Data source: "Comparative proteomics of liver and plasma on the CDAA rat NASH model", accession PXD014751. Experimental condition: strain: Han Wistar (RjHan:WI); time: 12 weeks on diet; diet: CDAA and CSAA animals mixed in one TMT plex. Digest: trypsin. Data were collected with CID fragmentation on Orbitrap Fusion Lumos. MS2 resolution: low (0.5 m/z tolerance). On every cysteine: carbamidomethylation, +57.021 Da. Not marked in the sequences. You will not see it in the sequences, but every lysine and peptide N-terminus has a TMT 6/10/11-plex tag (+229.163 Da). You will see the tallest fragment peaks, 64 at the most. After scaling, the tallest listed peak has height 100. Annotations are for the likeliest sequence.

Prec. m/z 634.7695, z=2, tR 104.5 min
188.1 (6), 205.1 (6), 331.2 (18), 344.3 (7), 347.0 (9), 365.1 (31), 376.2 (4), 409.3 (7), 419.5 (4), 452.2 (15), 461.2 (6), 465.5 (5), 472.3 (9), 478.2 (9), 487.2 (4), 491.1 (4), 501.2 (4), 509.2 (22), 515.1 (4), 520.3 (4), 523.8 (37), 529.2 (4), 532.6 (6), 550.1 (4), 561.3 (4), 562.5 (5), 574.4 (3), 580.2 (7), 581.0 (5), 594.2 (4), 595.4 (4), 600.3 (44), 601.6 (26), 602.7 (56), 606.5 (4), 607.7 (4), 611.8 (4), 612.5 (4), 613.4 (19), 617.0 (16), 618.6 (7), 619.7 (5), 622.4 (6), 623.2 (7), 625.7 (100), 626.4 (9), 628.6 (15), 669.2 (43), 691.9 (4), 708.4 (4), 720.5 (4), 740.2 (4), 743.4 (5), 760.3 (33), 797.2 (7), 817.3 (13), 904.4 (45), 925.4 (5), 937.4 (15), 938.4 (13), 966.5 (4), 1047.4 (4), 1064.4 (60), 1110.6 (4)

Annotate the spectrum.
188.1: y1-17, 205.1: y1, 344.3: b1, 347.0: y2-18, 365.1: y2, 452.2: y3, 472.3: b2, 491.1: y4-18, 501.2: a3, 509.2: y4, 529.2: b3, 600.3: b4, 625.7: parent-18(2+), 669.2: y5, 740.2: y6, 743.4: b5-17, 760.3: b5, 797.2: y7, 817.3: b6, 904.4: b7, 925.4: y8, 1047.4: b8-17, 1064.4: b8

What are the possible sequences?
NQGACGSCW (very high)

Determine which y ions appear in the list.
y1, y2, y3, y4, y5, y6, y7 and y8.

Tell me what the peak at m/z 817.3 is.
Peak m/z 817.3 -> b6: the first 6 residues (NQGACG), charge 1+.

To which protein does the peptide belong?
Pro-cathepsin H (Ctsh, P00786), residues 132 to 140.